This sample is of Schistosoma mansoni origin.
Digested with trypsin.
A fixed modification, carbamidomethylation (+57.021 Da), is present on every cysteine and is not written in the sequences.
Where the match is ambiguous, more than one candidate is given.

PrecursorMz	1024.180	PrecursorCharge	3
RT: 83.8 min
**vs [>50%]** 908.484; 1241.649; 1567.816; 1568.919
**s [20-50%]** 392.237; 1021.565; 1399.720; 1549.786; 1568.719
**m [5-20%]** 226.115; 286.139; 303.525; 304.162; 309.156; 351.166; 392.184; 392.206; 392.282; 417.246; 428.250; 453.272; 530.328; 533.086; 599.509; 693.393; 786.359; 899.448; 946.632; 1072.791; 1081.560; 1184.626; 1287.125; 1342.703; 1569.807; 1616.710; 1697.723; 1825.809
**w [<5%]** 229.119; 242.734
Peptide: VEGVADGSALLSWSMPAGTGYISQYIIER - 99%
Mods: none
Bonds covered: 15 of 28
Order not shown by the fragments: V1-E2, V4-A9, L11-M15, P16-A17, S23-Q24, E28-R29
Peak identities: 304.162 = y2, 417.246 = y3, 530.328 = y4, 693.393 = y5, 908.484 = y7, 1021.565 = y8, 1184.626 = y9, 1241.649 = y10, 1342.703 = y11, 1399.720 = y12, 1567.816 = y14, 229.119 = b2, 286.139 = b3, 786.359 = b9, 899.448 = b10, 1549.786 = y14-H2O, 1081.560 = b12-H2O